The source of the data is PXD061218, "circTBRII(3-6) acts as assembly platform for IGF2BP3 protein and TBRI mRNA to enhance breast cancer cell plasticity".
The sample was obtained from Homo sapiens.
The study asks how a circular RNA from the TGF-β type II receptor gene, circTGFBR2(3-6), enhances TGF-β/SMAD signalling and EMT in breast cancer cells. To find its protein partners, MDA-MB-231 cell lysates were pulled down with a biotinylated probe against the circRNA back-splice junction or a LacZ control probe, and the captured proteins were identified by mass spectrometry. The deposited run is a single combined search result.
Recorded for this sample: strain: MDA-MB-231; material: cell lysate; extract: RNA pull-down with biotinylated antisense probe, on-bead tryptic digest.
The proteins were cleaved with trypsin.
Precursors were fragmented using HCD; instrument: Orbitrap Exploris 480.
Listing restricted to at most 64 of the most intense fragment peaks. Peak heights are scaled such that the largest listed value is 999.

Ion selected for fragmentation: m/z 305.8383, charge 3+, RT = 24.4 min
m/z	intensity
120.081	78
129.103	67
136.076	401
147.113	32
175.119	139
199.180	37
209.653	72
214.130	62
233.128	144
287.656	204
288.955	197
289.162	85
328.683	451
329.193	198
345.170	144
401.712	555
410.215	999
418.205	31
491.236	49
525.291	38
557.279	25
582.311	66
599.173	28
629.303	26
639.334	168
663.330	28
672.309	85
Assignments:
175.119	y1
289.162	y2
418.205	y3
287.656	y4^2
345.170	y5^2
401.712	y6^2
557.279	y4-NH3
672.309	y5-NH3
199.180	a2
Putative peptide: ILDRENR 99%
Mods: none | Error: -0.3 ppm | Matched intensity: 30% | Backbone bonds with an ion: 6 of 6 | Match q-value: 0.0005 | Protein: Nuclear RNA export factor 1 (NXF1, Q9UBU9) | Organism: Homo sapiens